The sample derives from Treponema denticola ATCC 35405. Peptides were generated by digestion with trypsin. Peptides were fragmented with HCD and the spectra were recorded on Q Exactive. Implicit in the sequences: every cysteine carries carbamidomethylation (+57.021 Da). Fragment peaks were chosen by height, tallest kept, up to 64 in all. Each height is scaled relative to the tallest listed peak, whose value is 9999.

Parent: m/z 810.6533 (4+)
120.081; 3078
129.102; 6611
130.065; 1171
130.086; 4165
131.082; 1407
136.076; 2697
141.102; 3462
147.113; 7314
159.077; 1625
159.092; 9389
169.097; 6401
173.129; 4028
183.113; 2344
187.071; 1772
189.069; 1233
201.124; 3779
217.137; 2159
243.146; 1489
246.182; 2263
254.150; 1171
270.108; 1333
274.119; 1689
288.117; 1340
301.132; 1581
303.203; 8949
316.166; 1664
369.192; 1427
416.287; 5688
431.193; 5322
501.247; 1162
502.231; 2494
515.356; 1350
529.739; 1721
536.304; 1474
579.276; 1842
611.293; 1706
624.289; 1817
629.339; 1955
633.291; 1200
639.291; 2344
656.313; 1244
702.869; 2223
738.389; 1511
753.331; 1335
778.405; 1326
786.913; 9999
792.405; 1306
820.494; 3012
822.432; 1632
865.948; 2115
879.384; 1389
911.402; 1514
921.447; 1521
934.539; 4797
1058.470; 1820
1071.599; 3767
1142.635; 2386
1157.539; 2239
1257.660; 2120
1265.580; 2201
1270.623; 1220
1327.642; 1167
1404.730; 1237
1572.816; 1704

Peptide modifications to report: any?
The answer is no.

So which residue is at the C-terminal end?
Lysine, symbol K.

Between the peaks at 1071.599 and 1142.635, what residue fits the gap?
The separation is 71.036, consistent with alanine (A) at residue mass 71.037.

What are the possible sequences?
{"LSWNKYEGTEGMISAPAFDAHNGTFVIGVK": "99%"}

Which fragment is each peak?
imm(F) = 120.081, y1-H2O = 129.102, y1-NH3 = 130.086, int. GT-CO = 131.082, imm(Y) = 136.076, int. AP-CO = 141.102, y1 = 147.113, int. GT = 159.077, imm(W) = 159.092, int. AP = 169.097, a2 = 173.129, b2-H2O = 183.113, int. EG = 187.071, int. GM = 189.069, b2 = 201.124, int. NK = 243.146, y2 = 246.182, int. EGT-H2O = 270.108, int. SW = 274.119, int. EGT = 288.117, int. WN = 301.132, y3 = 303.203, int. PAF = 316.166, b3-H2O = 369.192, y4 = 416.287, int. EGMI = 431.193, b4 = 501.247, int. PAFDA = 502.231, y5 = 515.356, y10++ = 536.304, b11-H2O++ = 624.289, b5 = 629.339, b11++ = 633.291, int. PAFDAH = 639.291, y13++ = 702.869, y14++ = 738.389, y15-NH3++ = 778.405, y15++ = 786.913, b6 = 792.405, y8 = 820.494, y16++ = 822.432, y17++ = 865.948, b7 = 921.447, y9 = 934.539, y10 = 1071.599, y11 = 1142.635, y12 = 1257.660, b11 = 1265.580, y13 = 1404.730, y15 = 1572.816

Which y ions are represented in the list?
y1, y2, y3, y4, y5, y8, y9, y10, y11, y12, y13, y14, y15, y16 and y17.

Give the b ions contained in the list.
b2, b4, b5, b6, b7 and b11.

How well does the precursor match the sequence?
Compared with the calculated m/z (810.6512), the error amounts to +2.6 ppm.